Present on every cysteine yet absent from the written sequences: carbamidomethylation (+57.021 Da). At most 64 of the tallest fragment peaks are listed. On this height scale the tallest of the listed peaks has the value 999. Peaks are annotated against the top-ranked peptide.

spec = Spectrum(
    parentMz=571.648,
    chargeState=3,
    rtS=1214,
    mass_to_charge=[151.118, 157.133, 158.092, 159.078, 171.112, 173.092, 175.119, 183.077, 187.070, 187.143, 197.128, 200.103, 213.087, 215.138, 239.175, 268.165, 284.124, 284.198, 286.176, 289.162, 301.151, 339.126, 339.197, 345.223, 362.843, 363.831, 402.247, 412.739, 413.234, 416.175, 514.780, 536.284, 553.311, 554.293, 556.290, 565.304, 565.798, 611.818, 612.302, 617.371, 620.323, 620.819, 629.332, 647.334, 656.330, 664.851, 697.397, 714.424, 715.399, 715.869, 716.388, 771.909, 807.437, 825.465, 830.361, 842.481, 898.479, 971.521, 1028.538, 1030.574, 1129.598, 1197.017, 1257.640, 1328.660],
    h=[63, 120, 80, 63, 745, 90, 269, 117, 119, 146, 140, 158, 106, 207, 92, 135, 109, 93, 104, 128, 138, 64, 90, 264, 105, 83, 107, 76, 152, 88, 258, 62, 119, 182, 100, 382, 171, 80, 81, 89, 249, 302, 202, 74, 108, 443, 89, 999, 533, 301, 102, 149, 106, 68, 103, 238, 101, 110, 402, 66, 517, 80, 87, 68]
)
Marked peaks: 175.119 y1 +R | 289.162 y2 +N | 402.247 y3 +I | 617.371 y5 +SK | 714.424 y6 +P | 842.481 y7 +Q | 971.521 y8 +E | 1028.538 y9 +G | 514.780 y9++ | 1129.598 y10 +T | 565.304 y10++ | 1257.640 y11 +Q | 629.332 y11++ | 664.851 y12++ +A | 771.909 y14++ +LT | 807.437 y15++ +A | 171.112 b2 +VA | 284.198 b3 +L | 158.092 y1-NH3 | 697.397 y6-NH3 | 825.465 y7-NH3 | 412.739 y7-H2O++ | 413.234 y7-NH3++ | 556.290 y10-H2O++ | 620.323 y11-H2O++ | 620.819 y11-NH3++ | 656.330 y12-NH3++ | 647.334 b13-H2O++ | 159.078 TG internal | 173.092 TA internal | 187.070 GE internal | 187.143 LT-CO internal | 197.128 LT-H2O internal | 200.103 AQ internal | 215.138 LT internal | 268.165 ALT-H2O internal | 286.176 ALT internal | 301.151 TAQ internal | 416.175 QTGE internal
First choice: VALTAQTGEQPSKINR
ID confidence: 0.99
Alternative assignments: none found
Formula: C72H125N23O25
Share of listed intensity explained: 71%
Cleavages seen: 14 of 15
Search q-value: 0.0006
Neutral mass: 1711.922 Da

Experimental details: Sample details: organism: Plasmodium falciparum. Proteolytic enzyme: trypsin. The technique used to fragment the peptides was HCD.